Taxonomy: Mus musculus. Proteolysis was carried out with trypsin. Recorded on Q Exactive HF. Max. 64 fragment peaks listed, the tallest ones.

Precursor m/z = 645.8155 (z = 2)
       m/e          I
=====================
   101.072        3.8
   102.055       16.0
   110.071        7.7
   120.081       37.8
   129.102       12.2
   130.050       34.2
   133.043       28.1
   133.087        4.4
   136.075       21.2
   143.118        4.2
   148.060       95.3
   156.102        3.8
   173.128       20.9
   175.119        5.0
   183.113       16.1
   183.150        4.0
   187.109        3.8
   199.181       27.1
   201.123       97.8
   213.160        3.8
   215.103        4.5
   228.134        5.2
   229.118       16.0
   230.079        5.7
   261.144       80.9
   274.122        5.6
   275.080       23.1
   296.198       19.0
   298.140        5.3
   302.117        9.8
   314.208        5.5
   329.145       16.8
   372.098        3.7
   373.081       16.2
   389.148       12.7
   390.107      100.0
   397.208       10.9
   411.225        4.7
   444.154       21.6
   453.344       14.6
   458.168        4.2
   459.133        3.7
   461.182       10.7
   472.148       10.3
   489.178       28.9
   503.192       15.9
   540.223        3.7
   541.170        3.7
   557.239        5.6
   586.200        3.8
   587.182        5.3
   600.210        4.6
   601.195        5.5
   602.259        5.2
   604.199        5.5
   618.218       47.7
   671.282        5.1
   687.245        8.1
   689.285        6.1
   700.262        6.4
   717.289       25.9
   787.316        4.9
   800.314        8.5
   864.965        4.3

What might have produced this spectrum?
DIC(+57.02)NDVLSLLE
How sure: 99%

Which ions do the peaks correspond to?
imm. E (102.055), y1-H2O (130.050), imm. C(cam) (133.043), y1 (148.060), internal DV-CO (187.109), a2 (201.123), internal VL (213.160), internal DV (215.103), b2 (229.118), internal ND (230.079), y2 (261.144), internal IC(+57.02) (274.122), internal C(+57.02)N (275.080), internal LSL-H2O (296.198), internal LSL (314.208), internal NDV (329.145), b3 (389.148), internal C(+57.02)ND (390.107), internal C(+57.02)NDV (489.178), b4 (503.192), b5-H2O (600.210), b5-NH3 (601.195), b5 (618.218), b6-NH3 (700.262), b6 (717.289)